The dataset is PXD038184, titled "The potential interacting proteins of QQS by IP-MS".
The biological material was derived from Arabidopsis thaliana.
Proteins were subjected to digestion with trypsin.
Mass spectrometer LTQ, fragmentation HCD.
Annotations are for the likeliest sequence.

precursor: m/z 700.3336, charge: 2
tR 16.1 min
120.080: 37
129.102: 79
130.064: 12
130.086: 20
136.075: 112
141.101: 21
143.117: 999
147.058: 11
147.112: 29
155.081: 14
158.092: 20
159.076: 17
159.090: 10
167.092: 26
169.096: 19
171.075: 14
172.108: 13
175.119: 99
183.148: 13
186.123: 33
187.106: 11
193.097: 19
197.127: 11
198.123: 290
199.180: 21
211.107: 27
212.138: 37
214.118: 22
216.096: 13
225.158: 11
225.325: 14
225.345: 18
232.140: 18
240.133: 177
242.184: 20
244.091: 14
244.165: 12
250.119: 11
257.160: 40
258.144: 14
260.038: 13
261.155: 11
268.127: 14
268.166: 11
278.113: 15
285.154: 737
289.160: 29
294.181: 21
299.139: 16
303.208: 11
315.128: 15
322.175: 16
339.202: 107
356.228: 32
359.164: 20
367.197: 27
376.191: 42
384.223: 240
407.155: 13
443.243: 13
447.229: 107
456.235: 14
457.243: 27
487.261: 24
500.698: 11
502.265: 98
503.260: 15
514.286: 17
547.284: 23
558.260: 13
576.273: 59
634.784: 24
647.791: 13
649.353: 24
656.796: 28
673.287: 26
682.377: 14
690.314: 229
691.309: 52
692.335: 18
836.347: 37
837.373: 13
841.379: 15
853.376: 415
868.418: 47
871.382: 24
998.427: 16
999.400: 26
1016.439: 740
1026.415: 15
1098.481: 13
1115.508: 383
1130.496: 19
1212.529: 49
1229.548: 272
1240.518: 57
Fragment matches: 175.119 y1+, 232.140 y2+, 289.160 y3+, 376.191 y4+, 447.229 y5+, 576.273 y6+, 690.314 y7+, 853.376 y8+, 1016.439 y9+, 1115.508 y10+, 558.260 y10++, 1229.548 y11+, 285.154 b2+, 384.223 b3+, 547.284 b4+, 158.092 y1-NH3+, 359.164 y4-NH3+, 673.287 y7-NH3+, 836.347 y8-NH3+, 998.427 y9-H2O+, 1098.481 y10-NH3+, 1212.529 y11-NH3+, 268.127 b2-NH3+, 367.197 b3-NH3+, 692.335 b5-H2O+, 143.117 a1+, 257.160 a2+, 356.228 a3+, 159.076 AS internal, 186.123 NV-CO internal, 214.118 NV internal, 216.096 ASG internal, 244.091 NE internal, 250.119 YN-CO internal, 278.113 YN internal, 315.128 NEA internal, 407.155 YNE internal, 136.075 immonium Y
Match: [+57.0215]-INVYYNEASGGR (uncertain, 60%)